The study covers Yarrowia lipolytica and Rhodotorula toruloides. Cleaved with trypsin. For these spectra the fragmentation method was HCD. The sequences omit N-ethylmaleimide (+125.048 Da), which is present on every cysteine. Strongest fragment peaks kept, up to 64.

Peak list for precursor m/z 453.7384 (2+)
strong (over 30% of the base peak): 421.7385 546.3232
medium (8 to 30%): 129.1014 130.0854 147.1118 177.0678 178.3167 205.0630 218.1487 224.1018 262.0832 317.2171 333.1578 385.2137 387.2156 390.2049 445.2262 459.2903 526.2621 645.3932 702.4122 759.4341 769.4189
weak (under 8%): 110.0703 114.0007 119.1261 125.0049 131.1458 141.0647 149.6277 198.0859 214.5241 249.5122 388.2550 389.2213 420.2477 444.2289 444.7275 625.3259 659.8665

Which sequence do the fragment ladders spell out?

A precursor at m/z 453.7384 with charge 2+ means a neutral mass of 905.462 Da.

The y series goes from the C-terminus, and its starting value is water plus a proton (19.018):
y1 147.1118: +128.0940 = K
y2 218.1487: +71.0369 = A
y3 317.2171: +99.0684 = V
y4 388.2550: +71.0379 = A
y5 459.2903: +71.0353 = A
y6 546.3232: +87.0329 = S
y7 645.3932: +99.0700 = V
y8 702.4122: +57.0190 = G
y9 759.4341: +57.0219 = G
From: last y ion; to: whole peptide (MH+); difference: 147.04 = M(+15.99)

b-ion ladder, read starting at the N-terminus, from a single proton (1.007):
b2 205.0630: +204.0557 = a gap, perhaps G + M(+15.99)
b3 262.0832: +57.0202 = G

For the matched peptide, M(ox)GGVSAAVAK, the calculated mass is 905.464 Da.

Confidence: 99%
Labelled peaks:
- 129.1014: y1-H2O
- 130.0854: y1-NH3
- 141.0647: b2-CH4SO
- 147.1118: y1
- 177.0678: a2
- 198.0859: b3-CH4SO
- 205.0630: b2
- 218.1487: y2
- 262.0832: b3
- 317.2171: y3
- 388.2550: y4
- 421.7385: p-CH4SO^2+
- 444.7275: p-H2O^2+
- 445.2262: p-NH3^2+
- 459.2903: y5
- 526.2621: b7-CH4SO
- 546.3232: y6
- 625.3259: b8-CH4SO
- 645.3932: y7
- 702.4122: y8
- 759.4341: y9